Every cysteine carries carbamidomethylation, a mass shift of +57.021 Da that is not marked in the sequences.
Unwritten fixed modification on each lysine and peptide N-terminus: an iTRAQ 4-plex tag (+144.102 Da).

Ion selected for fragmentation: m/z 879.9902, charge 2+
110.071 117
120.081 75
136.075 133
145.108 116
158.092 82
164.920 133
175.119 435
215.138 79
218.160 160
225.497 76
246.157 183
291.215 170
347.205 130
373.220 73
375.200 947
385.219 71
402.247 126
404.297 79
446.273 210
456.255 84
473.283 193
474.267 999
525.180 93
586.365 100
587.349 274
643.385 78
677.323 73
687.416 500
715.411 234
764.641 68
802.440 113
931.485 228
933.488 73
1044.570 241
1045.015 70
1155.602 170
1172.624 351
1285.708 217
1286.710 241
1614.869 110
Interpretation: TEVIQLEDTLAQVR [0.99]
Modifications: only the fixed ones
Theoretical neutral mass: 1757.9645 Da
Intensity explained: 82%
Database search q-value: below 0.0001
Assignments: whole tag at 145.11 | y1-NH3 at 158.09 | y1 at 175.12 | int. TL at 215.14 | a1 at 218.16 | b1 at 246.16 | a2 at 347.21 | b2 at 375.20 | y3-NH3 at 385.22 | y3 at 402.25 | a3 at 446.27 | b3-H2O at 456.26 | y4 at 473.28 | b3 at 474.27 | y5 at 586.37 | b4 at 587.35 | y6 at 687.42 | b5 at 715.41 | y7 at 802.44 | y8 at 931.49 | y9 at 1044.57 | b9-H2O at 1155.60 | y10 at 1172.62 | y11 at 1285.71 | b10 at 1286.71

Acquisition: This sample is of Mus musculus origin. Sample conditions: material: sperm; itraq mix: Cmtm4 knockout and wild type. Protease used: trypsin. Note that the instrument was Q Exactive.